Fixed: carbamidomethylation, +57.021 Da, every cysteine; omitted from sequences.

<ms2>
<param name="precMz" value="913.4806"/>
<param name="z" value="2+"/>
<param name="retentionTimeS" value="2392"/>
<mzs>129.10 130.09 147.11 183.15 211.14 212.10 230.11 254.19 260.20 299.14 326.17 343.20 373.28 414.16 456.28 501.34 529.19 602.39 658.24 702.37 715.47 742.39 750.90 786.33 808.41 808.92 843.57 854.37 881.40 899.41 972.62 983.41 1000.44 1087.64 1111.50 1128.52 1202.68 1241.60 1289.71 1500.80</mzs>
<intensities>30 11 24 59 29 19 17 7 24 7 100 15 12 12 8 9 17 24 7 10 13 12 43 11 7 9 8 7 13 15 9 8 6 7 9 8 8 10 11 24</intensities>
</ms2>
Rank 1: PLDPNSDDEKITQLLK
Match probability: 99%
PTMs: none
Elemental formula: C79H132N20O29
Calculated monoisotopic mass: 1824.9469 Da
Precursor error: -0.1 ppm
Intensity explained: 90%
Observed mass: 1824.947 Da
Order not fixed by the main ion series: P1-L2
Peak identities: y1 (147.11) | y2 (260.20) | y3 (373.28) | y4 (501.34) | y5 (602.39) | y6 (715.47) | y7 (843.57) | y8 (972.62) | y9 (1087.64) | y10 (1202.68) | y11 (1289.71) | y12++ (702.37) | y13 (1500.80) | y13++ (750.90) | y14++ (808.41) | b2 (211.14) | b3 (326.17) | b8 (854.37) | b9 (983.41) | b10 (1111.50) | y1-H2O (129.10) | y1-NH3 (130.09) | y13-NH3++ (742.39) | a2 (183.15) | internal PN (212.10) | internal TQ (230.11) | internal PNS (299.14) | internal ITQ (343.20) | internal DPNS (414.16) | internal ITQL (456.28) | internal PNSDD (529.19) | internal PNSDDE (658.24) | y14++ 13C (808.92)

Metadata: Sample details: run type: standard. Fragmentation technique: HCD. No biological sample was used; the peptides were synthesised.